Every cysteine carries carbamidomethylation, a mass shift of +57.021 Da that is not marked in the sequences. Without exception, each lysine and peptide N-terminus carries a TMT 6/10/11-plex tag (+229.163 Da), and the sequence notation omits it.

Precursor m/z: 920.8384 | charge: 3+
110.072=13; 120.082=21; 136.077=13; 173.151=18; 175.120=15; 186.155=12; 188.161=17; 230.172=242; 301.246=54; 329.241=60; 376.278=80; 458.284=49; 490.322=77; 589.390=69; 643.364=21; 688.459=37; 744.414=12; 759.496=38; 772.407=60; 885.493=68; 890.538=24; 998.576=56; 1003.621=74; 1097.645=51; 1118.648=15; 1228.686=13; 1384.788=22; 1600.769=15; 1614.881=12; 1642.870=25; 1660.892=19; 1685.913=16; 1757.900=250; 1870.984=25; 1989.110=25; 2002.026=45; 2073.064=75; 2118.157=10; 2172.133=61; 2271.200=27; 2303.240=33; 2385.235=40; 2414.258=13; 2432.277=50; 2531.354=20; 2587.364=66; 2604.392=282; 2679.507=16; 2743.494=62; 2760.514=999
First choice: VEGQELLVMREEDIMAVVNK (confident)
Chemical formula: C114[13C]8H208N28[15N]2O37S2; Calculated mass: 2759.4967 Da; Species: Cupriavidus necator; Order not shown by the fragments: G3-Q4
Peak assignments:
2760.514,p
1757.900,b13
230.172,whole tag
376.278,y1
490.322,y2
2073.064,b16
1003.621,y7
589.390,y3
885.493,b6
2172.133,b17
329.241,b1
772.407,b5
998.576,b7
301.246,a1
1097.645,b8
2432.277,y19
458.284,b2
2002.026,b15
2385.235,b19
759.496,y5
688.459,y4
2303.240,y18
2271.200,b18
1989.110,y15
1870.984,b14
1642.870,b12
890.538,y6
1384.788,b10
643.364,b4
1118.648,y8
1228.686,b9
2414.258,y19-18
1614.881,a12
744.414,a5
2118.157,y16

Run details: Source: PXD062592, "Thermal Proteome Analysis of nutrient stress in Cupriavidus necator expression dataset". Biological source: Cupriavidus necator H16. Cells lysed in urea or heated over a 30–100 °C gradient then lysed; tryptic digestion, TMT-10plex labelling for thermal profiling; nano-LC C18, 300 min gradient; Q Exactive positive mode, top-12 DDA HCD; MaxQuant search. Sample conditions: strain: H16; material: cells. Digestion protease: trypsin. Measurements were performed with Q Exactive as the instrument. Note that fragments of known charge are reported as if singly charged.